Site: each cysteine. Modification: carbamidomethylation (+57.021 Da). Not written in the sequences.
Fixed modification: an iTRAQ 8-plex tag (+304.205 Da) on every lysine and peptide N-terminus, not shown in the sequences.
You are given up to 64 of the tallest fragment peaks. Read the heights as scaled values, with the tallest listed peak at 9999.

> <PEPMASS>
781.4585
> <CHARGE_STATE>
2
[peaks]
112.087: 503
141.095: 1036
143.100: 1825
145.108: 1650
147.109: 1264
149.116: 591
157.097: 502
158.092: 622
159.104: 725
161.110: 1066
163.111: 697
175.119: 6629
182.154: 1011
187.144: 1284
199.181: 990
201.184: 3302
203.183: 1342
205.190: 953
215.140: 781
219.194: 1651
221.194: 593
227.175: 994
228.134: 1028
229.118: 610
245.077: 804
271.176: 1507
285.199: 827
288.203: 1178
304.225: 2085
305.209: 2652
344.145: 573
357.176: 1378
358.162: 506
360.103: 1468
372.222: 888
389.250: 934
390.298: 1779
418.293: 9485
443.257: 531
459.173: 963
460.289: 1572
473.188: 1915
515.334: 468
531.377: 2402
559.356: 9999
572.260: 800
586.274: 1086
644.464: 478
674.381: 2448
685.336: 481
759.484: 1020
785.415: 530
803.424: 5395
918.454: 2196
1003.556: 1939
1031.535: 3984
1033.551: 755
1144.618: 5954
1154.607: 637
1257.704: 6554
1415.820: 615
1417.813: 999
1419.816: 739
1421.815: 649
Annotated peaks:
112.087 → immonium R-NH3
158.092 → y1-NH3
175.119 → y1
187.144 → internal-TI-CO
199.181 → internal-IL-CO
215.140 → internal-TI
227.175 → internal-IL
229.118 → internal-LD
245.077 → internal-DE
271.176 → y2-NH3
288.203 → y2
344.145 → internal-EDV
358.162 → internal-LDE
360.103 → internal-DED
372.222 → y3-NH3
389.250 → y3
390.298 → a1
418.293 → b1
443.257 → y4-NH3
459.173 → internal-DEDV
460.289 → y4
473.188 → internal-LDED
531.377 → b2
559.356 → y5
644.464 → b3
674.381 → y6
759.484 → b4
785.415 → y7-H2O
803.424 → y7
918.454 → y8
1003.556 → b6
1031.535 → y9
1144.618 → y10
Putative peptide: IILDEDVATIR
Confidence: confident
Competing matches: n/a
Mods: only the fixed ones
Theoretical neutral mass: 1560.9030 Da
Precursor mass error: -0.3 ppm
Share of listed intensity explained: 65%
Bond coverage: 10 of 10
Measured neutral mass: 1560.902 Da
Stretches of unproven order: none

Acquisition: Taxon: Phaeodactylum tricornutum. Sample conditions: material: cells. Protein digestion was performed with trypsin. These spectra were measured on LTQ Orbitrap Velos.